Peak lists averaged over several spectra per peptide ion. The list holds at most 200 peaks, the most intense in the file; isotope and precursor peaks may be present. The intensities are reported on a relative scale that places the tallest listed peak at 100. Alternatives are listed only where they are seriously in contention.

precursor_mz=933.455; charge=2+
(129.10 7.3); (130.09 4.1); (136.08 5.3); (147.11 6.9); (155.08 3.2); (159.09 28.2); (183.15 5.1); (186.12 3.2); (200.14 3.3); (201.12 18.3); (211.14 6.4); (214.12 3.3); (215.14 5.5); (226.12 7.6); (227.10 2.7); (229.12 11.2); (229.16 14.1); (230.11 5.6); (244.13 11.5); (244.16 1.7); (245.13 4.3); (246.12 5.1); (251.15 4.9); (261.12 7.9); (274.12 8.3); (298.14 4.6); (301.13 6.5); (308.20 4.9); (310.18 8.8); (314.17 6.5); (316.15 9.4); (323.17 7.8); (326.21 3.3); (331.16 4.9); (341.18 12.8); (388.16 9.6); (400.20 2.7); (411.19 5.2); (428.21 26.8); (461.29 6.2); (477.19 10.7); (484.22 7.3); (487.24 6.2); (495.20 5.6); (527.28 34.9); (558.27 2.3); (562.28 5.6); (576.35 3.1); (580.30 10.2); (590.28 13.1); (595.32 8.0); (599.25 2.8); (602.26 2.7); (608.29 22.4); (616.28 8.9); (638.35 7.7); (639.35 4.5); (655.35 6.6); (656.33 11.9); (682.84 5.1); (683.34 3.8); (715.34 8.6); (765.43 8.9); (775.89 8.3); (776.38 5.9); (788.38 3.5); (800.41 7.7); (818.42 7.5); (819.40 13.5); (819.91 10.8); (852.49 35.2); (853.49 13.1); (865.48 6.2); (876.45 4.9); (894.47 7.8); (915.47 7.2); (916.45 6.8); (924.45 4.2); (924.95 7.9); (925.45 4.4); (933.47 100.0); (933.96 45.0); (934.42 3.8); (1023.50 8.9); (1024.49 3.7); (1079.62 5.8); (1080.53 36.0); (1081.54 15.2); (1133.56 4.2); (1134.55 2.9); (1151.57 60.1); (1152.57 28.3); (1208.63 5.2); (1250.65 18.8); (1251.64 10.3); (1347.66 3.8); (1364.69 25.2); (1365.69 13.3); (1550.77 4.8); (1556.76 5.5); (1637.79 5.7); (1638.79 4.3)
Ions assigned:
  933.47 p^2
  1151.57 y_10
  933.96 p^2 iso1
  1080.53 y_9
  1152.57 y_10 iso1
  159.09 imm W
  1364.69 y_12
  1250.65 y_11
  201.12 a_2
  1081.54 y_9 iso1
  819.40 y_14^2
  1365.69 y_12 iso1
  229.12 b_2
  819.91 y_14^2 iso1
  1251.64 y_11 iso1
  388.16 int(SWN)
  316.15 b_3
  765.43 y_6
  1023.50 y_8
  616.28 b_5
  310.18 y_2
  715.34 b_6
  274.12 int(SW)
  775.89 y_13^2
  595.32 y_4
  924.95 p-NH3^2
  894.47 y_7
  129.10 y_1-H2O
  484.22 b_4-H2O
  147.11 y_1
  301.13 int(WN)
  487.24 int(SWNV)
  776.38 y_13^2 iso1
  1637.79 y_14
  1556.76 b_14
  136.08 imm Y
  682.84 y_12^2
  246.12 int(SW-CO)
  876.45 y_7-H2O
  1550.77 y_13
  298.14 b_3-H2O
  925.45 p-NH3^2 iso1
  1638.79 y_14 iso1
  924.45 p-H2O^2
  1133.56 y_10-H2O
  130.09 y_1-NH3
  1347.66 y_12-NH3
  683.34 y_12^2 iso1
  1024.49 y_8 iso1
  214.12 int(NV)
  186.12 int(NV-CO)
  1134.55 y_10-NH3
  599.25 b_5-NH3
  400.20 int(WNV)
Proposed peptide: DISWNVAGEEAVREYK
Estimated probability: 0.99
Lower-ranked matches: none found
Chemical formula: C82H124N22O28
Theoretical neutral mass: 1864.8955 Da
Share of listed intensity explained: 62%
Cleavages seen: 12 of 15
Order not fixed by the main ion series: D1-I2, A11-V12, R13-E14

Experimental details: The origin of the sample is Escherichia coli. Ion dissociation was performed by HCD.